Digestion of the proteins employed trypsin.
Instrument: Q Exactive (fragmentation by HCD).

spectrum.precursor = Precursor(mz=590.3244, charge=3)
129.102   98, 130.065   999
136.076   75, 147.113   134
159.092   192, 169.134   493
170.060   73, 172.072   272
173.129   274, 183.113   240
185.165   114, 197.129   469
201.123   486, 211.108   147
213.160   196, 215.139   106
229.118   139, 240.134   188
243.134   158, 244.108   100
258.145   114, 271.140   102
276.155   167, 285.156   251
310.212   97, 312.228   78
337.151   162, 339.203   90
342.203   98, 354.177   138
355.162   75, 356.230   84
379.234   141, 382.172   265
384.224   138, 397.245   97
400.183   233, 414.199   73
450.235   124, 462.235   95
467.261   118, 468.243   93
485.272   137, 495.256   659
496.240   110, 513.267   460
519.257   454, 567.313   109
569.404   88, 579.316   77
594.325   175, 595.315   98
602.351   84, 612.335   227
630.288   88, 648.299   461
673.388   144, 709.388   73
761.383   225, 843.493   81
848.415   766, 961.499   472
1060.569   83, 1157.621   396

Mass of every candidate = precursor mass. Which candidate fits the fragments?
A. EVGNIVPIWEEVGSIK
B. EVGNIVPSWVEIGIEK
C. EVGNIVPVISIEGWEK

Answer: C
b and y ions with a match: 9 for A, 10 for B and 16 for C.

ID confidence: firm, 99%
Annotated peaks:
129.102 → y1-H2O
147.113 → y1
159.092 → imm(W)
169.134 → internal VP-CO
172.072 → internal GN
185.165 → internal IV-CO
197.129 → internal VP
201.123 → a2
211.108 → b2-H2O
213.160 → internal IV
215.139 → internal IE-CO
229.118 → b2
243.134 → internal IE
244.108 → internal GW
258.145 → a3
271.140 → internal VGN
276.155 → y2
285.156 → internal GNI
310.212 → internal IVP
382.172 → b4-H2O
384.224 → internal VGNI
397.245 → internal PVIS
400.183 → b4
462.235 → y3
485.272 → a5
495.256 → b5-H2O
496.240 → b5-NH3
513.267 → b5
519.257 → y4
579.316 → y10++
594.325 → b6-H2O
612.335 → b6
630.288 → y5-H2O
648.299 → y5
709.388 → b7
761.383 → y6
848.415 → y7
961.499 → y8
1060.569 → y9
1157.621 → y10